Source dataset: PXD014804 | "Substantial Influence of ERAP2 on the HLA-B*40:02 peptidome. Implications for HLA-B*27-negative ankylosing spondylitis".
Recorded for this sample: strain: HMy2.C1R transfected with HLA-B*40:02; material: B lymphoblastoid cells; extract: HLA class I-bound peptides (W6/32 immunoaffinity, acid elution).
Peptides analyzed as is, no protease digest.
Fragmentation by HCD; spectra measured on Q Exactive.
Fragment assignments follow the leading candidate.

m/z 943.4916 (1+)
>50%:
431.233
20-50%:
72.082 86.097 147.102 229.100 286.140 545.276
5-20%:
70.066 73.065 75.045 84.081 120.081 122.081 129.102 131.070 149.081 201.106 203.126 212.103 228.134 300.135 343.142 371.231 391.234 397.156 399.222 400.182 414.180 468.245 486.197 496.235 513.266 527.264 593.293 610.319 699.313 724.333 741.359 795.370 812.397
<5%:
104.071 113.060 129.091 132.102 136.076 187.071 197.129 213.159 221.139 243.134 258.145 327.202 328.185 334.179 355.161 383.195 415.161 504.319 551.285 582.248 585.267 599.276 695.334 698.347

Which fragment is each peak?
431.233 y4; 286.140 b3; 229.100 int(PM); 86.097 imm L/I; 545.276 y5; 72.082 imm V; 300.135 int(PMA); 70.066 imm P; 513.266 b5; 414.180 int(NPMA); 399.222 b4; 812.397 b8; 343.142 int(NPM); 496.235 b5-NH3; 201.106 int(PM-CO); 724.333 b7-NH3; 212.103 int(NP); 593.293 b6-NH3; 795.370 b8-NH3; 371.231 a4; 741.359 b7; 610.319 b6; 228.134 int(IN); 327.202 int(VIN); 187.071 b2; 334.179 y3; 328.185 int(DVI); 132.102 y1; 258.145 a3; 213.159 int(VI)

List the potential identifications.
1. ADVINPMAL: near certain

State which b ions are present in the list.
b2, b3, b4, b5, b6, b7 and b8.

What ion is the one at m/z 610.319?
It is b6 at m/z 610.319: the first 6 residues (ADVINP), charge 1+.

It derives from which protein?
U4/U6.U5 tri-snRNP-associated protein 1 (SART1, O43290), residues 153 to 161.